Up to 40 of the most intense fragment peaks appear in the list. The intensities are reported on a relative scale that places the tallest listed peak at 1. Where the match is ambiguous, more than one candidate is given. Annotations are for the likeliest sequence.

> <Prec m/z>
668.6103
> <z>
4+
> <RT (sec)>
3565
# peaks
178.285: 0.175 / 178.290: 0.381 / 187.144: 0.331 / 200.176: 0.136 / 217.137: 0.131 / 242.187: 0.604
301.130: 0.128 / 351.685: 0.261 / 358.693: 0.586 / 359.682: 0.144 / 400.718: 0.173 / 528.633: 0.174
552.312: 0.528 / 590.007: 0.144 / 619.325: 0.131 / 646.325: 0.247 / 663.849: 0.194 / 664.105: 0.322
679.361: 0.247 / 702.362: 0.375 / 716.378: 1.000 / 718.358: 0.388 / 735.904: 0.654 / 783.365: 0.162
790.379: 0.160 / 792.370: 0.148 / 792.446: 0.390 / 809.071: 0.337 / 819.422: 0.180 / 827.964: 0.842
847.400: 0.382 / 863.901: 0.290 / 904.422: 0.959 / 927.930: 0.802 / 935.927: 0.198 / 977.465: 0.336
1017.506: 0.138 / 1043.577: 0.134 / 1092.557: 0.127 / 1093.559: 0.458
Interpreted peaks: no assignments
Call: no confident match
Observed mass: 2670.412 Da

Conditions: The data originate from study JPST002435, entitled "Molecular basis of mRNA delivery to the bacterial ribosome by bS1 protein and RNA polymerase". Sampled organism(s): Escherichia coli. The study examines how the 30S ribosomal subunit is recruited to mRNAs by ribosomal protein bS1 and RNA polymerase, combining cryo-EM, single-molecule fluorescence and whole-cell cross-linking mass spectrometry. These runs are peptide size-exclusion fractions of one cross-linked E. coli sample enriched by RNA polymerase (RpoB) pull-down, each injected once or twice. Conditions of this sample: fraction: peptide SEC fraction 7. The digesting enzyme was trypsin. Instrument used: Orbitrap Fusion Lumos. Fragmentation used: HCD.